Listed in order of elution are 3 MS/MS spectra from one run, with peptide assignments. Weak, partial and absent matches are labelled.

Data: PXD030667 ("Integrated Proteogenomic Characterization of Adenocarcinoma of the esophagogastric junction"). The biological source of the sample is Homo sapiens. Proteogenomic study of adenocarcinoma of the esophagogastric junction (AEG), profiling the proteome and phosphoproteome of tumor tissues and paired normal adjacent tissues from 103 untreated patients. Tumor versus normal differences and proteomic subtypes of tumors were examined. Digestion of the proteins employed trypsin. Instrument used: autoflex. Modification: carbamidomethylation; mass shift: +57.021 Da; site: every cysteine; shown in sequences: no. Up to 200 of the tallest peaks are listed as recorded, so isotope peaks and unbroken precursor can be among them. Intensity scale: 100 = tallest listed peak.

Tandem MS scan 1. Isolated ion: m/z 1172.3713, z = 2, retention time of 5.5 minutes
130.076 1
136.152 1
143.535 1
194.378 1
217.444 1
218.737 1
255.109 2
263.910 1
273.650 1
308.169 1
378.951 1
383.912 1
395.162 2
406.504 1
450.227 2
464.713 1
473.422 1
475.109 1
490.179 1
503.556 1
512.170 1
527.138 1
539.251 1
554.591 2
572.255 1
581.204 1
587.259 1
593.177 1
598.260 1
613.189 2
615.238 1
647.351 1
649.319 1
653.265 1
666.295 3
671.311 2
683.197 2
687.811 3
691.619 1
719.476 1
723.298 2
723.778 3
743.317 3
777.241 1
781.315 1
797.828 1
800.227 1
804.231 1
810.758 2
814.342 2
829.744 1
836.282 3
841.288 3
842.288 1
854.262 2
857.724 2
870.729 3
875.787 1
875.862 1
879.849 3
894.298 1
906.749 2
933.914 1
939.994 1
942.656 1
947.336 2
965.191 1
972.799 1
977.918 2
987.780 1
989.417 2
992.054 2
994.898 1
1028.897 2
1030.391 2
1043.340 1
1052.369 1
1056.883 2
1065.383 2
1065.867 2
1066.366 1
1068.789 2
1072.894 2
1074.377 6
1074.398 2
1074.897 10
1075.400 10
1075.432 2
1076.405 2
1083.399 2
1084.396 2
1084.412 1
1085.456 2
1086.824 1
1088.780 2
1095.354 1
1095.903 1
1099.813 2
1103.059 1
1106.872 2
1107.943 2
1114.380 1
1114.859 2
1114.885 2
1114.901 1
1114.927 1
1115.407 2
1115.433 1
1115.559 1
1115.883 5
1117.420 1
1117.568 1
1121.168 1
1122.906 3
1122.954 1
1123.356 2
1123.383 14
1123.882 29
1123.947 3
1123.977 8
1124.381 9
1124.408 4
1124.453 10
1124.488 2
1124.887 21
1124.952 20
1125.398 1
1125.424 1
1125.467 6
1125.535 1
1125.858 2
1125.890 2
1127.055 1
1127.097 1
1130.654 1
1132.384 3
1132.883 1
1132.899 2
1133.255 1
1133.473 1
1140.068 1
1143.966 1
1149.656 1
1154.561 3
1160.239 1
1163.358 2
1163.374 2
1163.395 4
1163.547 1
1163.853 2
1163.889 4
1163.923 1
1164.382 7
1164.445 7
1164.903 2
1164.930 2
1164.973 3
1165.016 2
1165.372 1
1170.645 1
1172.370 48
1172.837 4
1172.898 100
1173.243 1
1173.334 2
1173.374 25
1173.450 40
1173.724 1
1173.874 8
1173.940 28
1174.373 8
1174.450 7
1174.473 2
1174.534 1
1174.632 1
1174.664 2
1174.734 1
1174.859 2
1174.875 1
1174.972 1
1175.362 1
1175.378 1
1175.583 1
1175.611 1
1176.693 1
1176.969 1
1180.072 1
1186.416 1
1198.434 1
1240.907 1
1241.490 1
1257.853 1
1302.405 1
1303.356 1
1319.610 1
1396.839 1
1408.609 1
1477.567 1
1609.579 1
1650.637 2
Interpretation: AEGHSDDESDS[Phospho]EGS[Phospho]DSESTSR
Assignment confidence: 0.20
Alternative assignments: AEGHSDDES[Phospho]DS[Phospho]EGSDSESTSR (0.15); AEGHSDDES[Phospho]DSEGS[Phospho]DSESTSR (0.15); another sequence or form (0.50)
Too few site-determining ions to place the modification firmly.
Peak labels under the best match:
395.162 b4
450.227 y4
666.295 y6
841.288 b8
842.288 b8 iso1
1043.340 b10
1123.383 parent-H3PO4^2+
1123.882 parent-H3PO4^2+ iso1
1124.381 parent-H3PO4^2+ iso2
1163.374 parent-H2O^2+
1172.370 parent^2+

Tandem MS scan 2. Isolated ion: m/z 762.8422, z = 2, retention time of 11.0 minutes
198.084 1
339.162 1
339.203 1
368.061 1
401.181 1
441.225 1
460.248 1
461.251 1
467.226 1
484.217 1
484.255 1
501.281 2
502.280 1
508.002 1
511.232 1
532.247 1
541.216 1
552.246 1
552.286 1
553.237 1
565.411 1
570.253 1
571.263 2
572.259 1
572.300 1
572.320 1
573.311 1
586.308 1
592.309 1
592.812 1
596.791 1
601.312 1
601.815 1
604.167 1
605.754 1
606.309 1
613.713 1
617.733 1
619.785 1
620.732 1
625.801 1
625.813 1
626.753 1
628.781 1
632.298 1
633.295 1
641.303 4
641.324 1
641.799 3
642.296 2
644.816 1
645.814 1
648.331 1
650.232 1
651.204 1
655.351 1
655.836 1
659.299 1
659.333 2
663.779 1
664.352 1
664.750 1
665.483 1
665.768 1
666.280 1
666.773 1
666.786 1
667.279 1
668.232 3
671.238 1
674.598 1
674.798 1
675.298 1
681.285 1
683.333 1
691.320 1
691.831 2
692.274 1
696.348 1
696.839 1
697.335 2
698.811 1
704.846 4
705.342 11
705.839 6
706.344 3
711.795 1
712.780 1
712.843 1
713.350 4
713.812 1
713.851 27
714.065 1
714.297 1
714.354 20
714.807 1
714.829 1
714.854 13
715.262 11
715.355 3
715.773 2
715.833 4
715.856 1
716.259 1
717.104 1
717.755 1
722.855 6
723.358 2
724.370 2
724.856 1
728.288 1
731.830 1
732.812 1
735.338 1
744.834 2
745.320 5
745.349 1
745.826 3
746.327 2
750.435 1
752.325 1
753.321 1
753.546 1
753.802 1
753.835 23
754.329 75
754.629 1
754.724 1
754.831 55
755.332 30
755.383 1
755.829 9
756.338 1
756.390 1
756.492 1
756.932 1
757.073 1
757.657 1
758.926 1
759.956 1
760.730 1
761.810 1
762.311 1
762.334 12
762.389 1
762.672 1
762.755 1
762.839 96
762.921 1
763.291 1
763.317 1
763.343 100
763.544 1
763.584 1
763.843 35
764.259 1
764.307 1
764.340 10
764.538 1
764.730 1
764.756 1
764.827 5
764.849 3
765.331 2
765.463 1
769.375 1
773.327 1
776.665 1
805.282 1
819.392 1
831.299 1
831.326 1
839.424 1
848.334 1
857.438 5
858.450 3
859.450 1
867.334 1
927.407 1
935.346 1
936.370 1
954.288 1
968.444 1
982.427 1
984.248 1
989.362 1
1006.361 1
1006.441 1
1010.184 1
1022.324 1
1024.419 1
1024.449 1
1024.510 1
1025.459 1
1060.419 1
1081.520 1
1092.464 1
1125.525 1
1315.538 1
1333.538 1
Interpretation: QDTRS[Phospho]PTSAPTQR
Assignment confidence: 0.70
Alternative assignments: QDT[Phospho]RSPTSAPTQR (0.10); another sequence or form (0.20)
Too few site-determining ions to place the modification firmly.
Peak labels under the best match:
484.217 b4-NH3
484.255 y4-NH3
501.281 y4
502.280 y4 iso1
570.253 b5-H3PO4
572.320 y5
592.309 y11-H3PO4^2+
592.812 y11-H3PO4^2+ iso1
632.298 y11-H2O^2+
641.303 y11^2+
641.324 y6-H2O
641.799 y11^2+ iso1
642.296 y11^2+ iso2
650.232 b5-H2O
651.204 b5-NH3
668.232 b5
698.811 y12^2+
713.851 parent-H3PO4^2+
714.354 parent-H3PO4^2+ iso1
714.854 parent-H3PO4^2+ iso2
715.355 parent-H3PO4^2+ iso3
753.835 parent-H2O^2+
754.329 parent-NH3^2+
754.831 parent-NH3^2+ iso1
755.332 parent-NH3^2+ iso2
755.829 parent-NH3^2+ iso3
762.839 parent^2+
839.424 y8-H2O
848.334 b7-H2O
857.438 y8
935.346 b8-H2O
1006.441 y9-H2O
1024.419 b9
1024.449 y9
1025.459 y9 iso1
1333.538 b12-NH3

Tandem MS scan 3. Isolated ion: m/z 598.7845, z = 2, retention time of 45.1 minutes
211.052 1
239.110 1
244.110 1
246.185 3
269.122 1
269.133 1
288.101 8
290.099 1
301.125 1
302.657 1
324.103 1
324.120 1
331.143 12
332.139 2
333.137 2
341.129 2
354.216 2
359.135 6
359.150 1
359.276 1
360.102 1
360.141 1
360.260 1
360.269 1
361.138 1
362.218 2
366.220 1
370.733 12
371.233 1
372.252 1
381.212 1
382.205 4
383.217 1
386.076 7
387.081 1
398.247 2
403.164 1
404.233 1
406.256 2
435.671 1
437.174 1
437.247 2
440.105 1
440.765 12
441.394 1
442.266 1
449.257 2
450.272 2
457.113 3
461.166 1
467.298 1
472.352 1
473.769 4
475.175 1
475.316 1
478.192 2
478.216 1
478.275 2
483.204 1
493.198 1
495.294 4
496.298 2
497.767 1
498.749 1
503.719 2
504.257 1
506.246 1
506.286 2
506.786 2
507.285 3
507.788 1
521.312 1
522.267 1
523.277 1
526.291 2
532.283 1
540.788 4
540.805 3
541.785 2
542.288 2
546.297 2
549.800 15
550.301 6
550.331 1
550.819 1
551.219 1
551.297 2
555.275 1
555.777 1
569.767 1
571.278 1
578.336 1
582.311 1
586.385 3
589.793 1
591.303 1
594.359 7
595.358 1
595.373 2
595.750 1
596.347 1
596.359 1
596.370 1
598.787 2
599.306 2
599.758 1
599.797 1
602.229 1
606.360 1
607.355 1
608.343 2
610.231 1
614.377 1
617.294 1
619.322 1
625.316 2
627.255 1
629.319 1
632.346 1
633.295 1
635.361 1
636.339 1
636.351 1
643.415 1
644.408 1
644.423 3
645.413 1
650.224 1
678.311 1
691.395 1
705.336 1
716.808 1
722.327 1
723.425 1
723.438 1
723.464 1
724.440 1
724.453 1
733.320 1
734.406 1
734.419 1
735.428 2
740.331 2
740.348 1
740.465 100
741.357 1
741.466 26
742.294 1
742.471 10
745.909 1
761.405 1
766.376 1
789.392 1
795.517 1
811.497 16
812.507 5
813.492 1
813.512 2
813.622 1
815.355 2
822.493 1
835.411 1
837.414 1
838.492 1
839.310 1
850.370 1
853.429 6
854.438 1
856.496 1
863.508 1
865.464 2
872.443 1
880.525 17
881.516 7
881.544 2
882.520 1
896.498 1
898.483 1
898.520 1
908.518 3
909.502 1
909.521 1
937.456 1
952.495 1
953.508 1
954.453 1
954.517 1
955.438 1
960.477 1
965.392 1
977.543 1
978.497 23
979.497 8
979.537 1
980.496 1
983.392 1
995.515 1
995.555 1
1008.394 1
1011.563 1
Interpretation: SMS[Phospho]APGNLLVK
Assignment confidence: 0.99
Modifications: phosphorylation on S3; Share of listed intensity explained: 61%
Peak labels:
246.185 y2
269.122 int. PGN
288.101 b3-H3PO4
359.135 b4-H3PO4
362.218 y7-NH3^2+
370.733 y7^2+
371.233 y7^2+ iso1
382.205 int. PGNL
386.076 b3
387.081 b3 iso1
406.256 y8^2+
440.765 y9-H3PO4^2+
457.113 b4
472.352 y4
506.286 y10-H3PO4^2+
549.800 parent-H3PO4^2+
550.301 parent-H3PO4^2+ iso1
555.275 y10^2+
555.777 y10^2+ iso1
586.385 y5
589.793 parent-H2O^2+
594.359 int. PGNLLV
595.358 int. PGNLLV iso1
598.787 parent^2+
627.255 b7-H3PO4
643.415 y6
723.438 y7-NH3
724.440 y7-NH3 iso1
740.331 b8-H3PO4
740.465 y7
741.466 y7 iso1
742.471 y7 iso2
811.497 y8
812.507 y8 iso1
813.512 y8 iso2
853.429 b9-H3PO4
854.438 b9-H3PO4 iso1
880.525 y9-H3PO4
952.495 b10-H3PO4
960.477 y9-H2O
978.497 y9
979.497 y9 iso1
980.496 y9 iso2
1011.563 y10-H3PO4